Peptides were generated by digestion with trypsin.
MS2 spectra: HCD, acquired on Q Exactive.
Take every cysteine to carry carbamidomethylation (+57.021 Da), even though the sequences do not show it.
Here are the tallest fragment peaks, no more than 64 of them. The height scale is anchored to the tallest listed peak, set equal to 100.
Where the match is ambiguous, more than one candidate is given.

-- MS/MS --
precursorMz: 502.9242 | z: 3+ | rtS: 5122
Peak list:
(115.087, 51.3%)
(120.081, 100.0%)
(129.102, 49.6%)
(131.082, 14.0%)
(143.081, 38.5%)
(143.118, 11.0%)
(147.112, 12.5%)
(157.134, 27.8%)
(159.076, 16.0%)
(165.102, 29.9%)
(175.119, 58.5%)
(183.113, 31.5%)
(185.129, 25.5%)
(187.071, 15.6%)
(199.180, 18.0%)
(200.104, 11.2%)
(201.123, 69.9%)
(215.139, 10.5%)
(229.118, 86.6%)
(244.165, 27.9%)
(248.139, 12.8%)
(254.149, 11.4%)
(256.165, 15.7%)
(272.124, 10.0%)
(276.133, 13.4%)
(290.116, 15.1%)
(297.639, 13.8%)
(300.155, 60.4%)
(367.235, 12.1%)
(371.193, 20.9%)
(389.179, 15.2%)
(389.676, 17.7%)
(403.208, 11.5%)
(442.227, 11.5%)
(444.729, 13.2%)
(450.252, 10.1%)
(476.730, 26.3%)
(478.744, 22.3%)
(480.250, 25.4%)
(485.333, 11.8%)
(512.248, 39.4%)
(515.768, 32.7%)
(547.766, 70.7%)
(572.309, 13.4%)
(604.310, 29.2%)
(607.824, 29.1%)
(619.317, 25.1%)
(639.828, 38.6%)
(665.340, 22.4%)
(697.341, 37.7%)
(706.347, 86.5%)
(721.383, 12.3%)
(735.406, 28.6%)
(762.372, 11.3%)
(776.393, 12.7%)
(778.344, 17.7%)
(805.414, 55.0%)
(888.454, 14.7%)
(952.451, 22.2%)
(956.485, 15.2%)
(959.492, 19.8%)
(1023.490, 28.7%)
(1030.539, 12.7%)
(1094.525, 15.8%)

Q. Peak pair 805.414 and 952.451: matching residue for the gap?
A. The step is 147.037; methionine (M) with oxidation has residue mass 147.035 and matches it.

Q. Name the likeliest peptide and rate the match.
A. IDALAAM[Oxidation]VSDSNKR
Match confidence: 99%

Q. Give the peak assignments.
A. 229.118: b2+, 706.347: y6+, 547.766: y10++, 201.123: a2+, 300.155: b3+, 175.119: y1+, 805.414: y7+, 115.087: int(AA-CO), 512.248: y9++, 639.828: y12++, 143.081: int(AA), 697.341: y13++, 515.768: y10-CH4SO++, 604.310: y11++, 607.824: y12-CH4SO++, 1023.490: y9+, 157.134: int(AL-CO), 476.730: y8++, 185.129: int(AL), 480.250: y9-CH4SO++, 619.317: y5+, 665.340: y13-CH4SO++, 952.451: y8+, 371.193: int(DALA), 959.492: y9-CH4SO+, 159.076: int(DA-CO), 1094.525: y10+, 256.165: int(ALA), 187.071: int(DA), 290.116: int(AAM[Oxidation]), 888.454: b9+, 572.309: y11-CH4SO++, 444.729: y8-CH4SO++, 403.208: y7++

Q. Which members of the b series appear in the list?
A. b2, b3 and b9.